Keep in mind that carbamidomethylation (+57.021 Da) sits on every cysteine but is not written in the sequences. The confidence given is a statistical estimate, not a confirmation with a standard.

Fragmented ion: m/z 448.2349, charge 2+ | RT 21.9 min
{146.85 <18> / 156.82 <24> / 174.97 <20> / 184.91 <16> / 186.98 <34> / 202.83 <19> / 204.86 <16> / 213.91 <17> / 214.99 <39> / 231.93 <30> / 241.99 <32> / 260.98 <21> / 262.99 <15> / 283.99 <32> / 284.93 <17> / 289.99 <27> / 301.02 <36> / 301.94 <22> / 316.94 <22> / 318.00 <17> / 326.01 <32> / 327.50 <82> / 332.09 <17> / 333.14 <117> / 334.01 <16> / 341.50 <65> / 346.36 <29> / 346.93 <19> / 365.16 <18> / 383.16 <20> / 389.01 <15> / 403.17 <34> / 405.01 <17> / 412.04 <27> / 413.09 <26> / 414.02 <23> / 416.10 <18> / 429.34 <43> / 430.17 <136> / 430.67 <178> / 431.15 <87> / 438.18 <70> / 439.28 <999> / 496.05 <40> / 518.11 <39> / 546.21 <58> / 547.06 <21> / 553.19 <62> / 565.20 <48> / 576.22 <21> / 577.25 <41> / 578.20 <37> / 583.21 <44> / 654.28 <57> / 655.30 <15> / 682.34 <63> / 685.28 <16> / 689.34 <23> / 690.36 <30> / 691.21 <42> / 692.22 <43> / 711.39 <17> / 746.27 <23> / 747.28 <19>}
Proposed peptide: QLTGYTGR
Conf.: 0.98
Modified residues: none
Molecular formula: C38H62N12O13
Precursor error: -0.8 ppm
Explained intensity: 44%
Observed mass: 894.455 Da
Stretches of unproven order: Q1-L2, G4-Y5, T6-R8
Ion assignments: y3 at 333.14; y5 at 553.19; y6 at 654.28; y6(2+) at 327.50; b2 at 241.99; b3-NH3 at 326.01; b5-NH3 at 546.21; precursor-H2O(2+) at 439.28; b5-NH3 13C at 547.06; y6 13C at 655.30

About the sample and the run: The analysed material came from Rhizobium cf. leguminosarum. Recorded for this sample: material: whole cell lysate; treatment: sulfoquinovose. The sample was digested using trypsin. Note that the data were acquired on LTQ Orbitrap Elite with CID fragmentation. Expect fragment mass errors of up to 0.5 m/z.